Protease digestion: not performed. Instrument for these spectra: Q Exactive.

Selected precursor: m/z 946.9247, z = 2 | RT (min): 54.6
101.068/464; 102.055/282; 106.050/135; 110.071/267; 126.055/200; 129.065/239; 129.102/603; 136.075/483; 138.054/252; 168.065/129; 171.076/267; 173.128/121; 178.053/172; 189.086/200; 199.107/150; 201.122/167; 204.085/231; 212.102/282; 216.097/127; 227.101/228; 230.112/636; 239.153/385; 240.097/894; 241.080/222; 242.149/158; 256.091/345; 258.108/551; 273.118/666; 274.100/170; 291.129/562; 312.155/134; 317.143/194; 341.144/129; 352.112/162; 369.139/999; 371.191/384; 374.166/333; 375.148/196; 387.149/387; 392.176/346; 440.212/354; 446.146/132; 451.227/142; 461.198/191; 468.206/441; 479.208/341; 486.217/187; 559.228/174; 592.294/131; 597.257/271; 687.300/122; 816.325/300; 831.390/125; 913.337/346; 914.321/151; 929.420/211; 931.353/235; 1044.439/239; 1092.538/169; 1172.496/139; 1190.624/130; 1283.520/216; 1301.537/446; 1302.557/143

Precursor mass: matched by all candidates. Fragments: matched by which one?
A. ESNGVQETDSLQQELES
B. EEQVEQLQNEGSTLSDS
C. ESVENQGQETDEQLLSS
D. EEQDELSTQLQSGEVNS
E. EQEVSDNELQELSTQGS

Option E.

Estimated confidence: 0.99
Peaks accounted for:
- 106.050: y1
- 291.129: y3
- 392.176: y4
- 479.208: y5
- 592.294: y6
- 258.108: b2
- 387.149: b3
- 486.217: b4
- 931.353: b8
- 1044.439: b9
- 1172.496: b10
- 1301.537: b11
- 273.118: y3-H2O
- 274.100: y3-NH3
- 374.166: y4-H2O
- 375.148: y4-NH3
- 461.198: y5-H2O
- 831.390: y8-H2O
- 1302.557: y12-H2O
- 240.097: b2-H2O
- 241.080: b2-NH3
- 369.139: b3-H2O
- 468.206: b4-H2O
- 913.337: b8-H2O
- 914.321: b8-NH3
- 1283.520: b11-H2O
- 102.055: a1
- 230.112: a2
- 171.076: internal-ST-H2O
- 173.128: internal-LS-CO
- 189.086: internal-ST
- 201.122: internal-LS
- 242.149: internal-LQ
- 317.143: internal-STQ
- 371.191: internal-ELQ